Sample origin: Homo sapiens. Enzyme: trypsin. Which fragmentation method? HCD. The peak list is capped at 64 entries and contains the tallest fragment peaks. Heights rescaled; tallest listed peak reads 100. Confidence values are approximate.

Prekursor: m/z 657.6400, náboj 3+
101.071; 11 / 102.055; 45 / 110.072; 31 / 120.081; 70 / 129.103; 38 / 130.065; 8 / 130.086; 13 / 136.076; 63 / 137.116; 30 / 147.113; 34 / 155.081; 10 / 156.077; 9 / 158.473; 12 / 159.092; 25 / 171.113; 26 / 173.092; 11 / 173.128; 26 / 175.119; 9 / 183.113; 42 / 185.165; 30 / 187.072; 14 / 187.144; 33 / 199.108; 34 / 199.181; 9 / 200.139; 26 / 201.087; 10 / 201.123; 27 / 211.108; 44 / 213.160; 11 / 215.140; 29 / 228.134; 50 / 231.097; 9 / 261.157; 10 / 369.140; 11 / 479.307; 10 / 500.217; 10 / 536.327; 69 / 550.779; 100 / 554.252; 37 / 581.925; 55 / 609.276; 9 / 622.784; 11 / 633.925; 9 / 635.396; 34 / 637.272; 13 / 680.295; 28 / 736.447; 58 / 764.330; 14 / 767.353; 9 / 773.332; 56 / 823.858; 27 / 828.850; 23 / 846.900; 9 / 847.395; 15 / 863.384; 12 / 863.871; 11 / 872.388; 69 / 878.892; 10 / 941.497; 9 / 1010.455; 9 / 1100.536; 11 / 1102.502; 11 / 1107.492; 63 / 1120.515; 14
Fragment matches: {"147.113": "y1", "767.353": "y7", "1010.455": "y9", "1107.492": "y10", "554.252": "y10^2", "622.784": "y11^2", "680.295": "y12^2", "773.332": "y13^2", "823.858": "y14^2", "872.388": "y15^2", "581.925": "y15^3", "228.134": "b2", "129.103": "y1-18", "130.086": "y1-17", "764.330": "y13-18^2", "863.384": "y15-18^2", "863.871": "y15-17^2", "211.108": "b2-17", "200.139": "a2", "500.217": "internal PTWN[Deamidated]", "637.272": "internal PTWN[Deamidated]H", "101.071": "Q immonium", "102.055": "E immonium", "110.072": "H immonium", "120.081": "F immonium", "159.092": "W immonium"}
Peptide call: LNPTWN[Deamidated]HPDQDTEAGFK (confidence 99%)
Precursor mass error: +8.9 ppm | Cleavages seen: 9 of 16 | Neutral mass: 1969.898 Da